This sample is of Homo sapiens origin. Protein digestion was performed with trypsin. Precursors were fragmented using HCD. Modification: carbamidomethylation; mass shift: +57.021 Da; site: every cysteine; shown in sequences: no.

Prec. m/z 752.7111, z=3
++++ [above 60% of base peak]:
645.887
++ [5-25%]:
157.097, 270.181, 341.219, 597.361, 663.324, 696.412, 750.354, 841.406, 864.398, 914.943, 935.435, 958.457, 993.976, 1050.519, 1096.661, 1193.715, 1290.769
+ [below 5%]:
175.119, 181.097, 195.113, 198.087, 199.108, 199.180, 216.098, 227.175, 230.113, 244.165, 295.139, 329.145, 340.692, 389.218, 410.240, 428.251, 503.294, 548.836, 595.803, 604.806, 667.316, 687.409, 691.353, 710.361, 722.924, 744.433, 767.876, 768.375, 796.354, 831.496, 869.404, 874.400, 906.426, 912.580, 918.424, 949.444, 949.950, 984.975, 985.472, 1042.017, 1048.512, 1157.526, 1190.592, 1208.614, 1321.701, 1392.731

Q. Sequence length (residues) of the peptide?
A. The peptide has 20 residues.

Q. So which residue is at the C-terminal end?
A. The residue is arginine (R).

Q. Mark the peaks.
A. 175.119 = y1 +R, 503.294 = y5, 663.324 = y6 +C, 750.354 = y7 +S, 864.398 = y8 +N, 935.435 = y9 +A, 1048.512 = y10 +L, 710.361 = y13 2+ +RNT, 767.876 = y14 2+ +D, 841.406 = y15 2+ +F, 914.943 = y16 2+ +F, 958.457 = y17 2+ +S, 993.976 = y18 2+ +A, 1050.519 = y19 2+ +L, 157.097 = b1 +(carb)-L, 270.181 = b2 +L, 341.219 = b3 +A, 428.251 = b4 +S, 1208.614 = b10, 604.806 = b10 2+, 1321.701 = b11 +L, 1392.731 = b12 +A, 906.426 = y16-NH3 2+, 949.444 = y17-H2O 2+, 949.950 = y17-NH3 2+, 985.472 = y18-NH3 2+, 410.240 = b4-H2O, 1190.592 = b10-H2O, 595.803 = b10-H2O 2+, 198.087 = int NT-H2O, 216.098 = int NT, 768.375 = y14 2+ 13C

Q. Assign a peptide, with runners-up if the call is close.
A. (carb)-LLASFFDRNTLANSCGTGIR (99%)

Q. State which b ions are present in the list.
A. b1, b2, b3, b4, b10, b11 and b12.

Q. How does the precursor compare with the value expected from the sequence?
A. Error in ppm: -0.1 (calculated m/z 752.7112).

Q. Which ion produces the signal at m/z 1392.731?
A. m/z 1392.731 represents b12, namely the first 12 residues (LLASFFDRNTLA), charge 1+.